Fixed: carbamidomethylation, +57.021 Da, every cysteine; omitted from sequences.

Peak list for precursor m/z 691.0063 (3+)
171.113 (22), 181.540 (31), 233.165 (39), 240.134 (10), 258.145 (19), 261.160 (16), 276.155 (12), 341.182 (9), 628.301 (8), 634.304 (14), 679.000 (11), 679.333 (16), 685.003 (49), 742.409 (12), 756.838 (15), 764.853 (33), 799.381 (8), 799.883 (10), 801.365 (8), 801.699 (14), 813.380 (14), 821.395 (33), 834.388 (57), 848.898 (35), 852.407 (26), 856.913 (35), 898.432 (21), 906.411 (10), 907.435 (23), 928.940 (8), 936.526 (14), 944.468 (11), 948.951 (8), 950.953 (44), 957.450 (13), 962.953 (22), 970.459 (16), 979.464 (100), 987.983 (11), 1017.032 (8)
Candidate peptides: {"LGSTAIGIQTSEGVCLAVEK with a calcium ion in place of two protons (+37.947 Da) (unlocalised)": 0.40}
Explained peaks: y(19)(2+) 979.464, precursor-H2O(3+) 685.003, y(18)(2+) 950.953, y(16)(2+) 856.913, y(14)(2+) 764.853, y(15)(2+) 821.395, y(17)(2+) 907.435, b(2) 171.113, y(17)-H2O(2+) 898.432, b(3) 258.145, y(19)-H2O(2+) 970.459, y(18)(3+) 634.304, y(2) 276.155, b(3)-H2O 240.134, b(4)-H2O 341.182

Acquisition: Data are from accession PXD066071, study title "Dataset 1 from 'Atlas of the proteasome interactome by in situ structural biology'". The sample material stems from Homo sapiens. Recorded for this sample: treatment: in situ SDA crosslinking with UV; fraction: SEC fraction 6. The digest was prepared with trypsin. Measurements were performed with Orbitrap Eclipse as the instrument.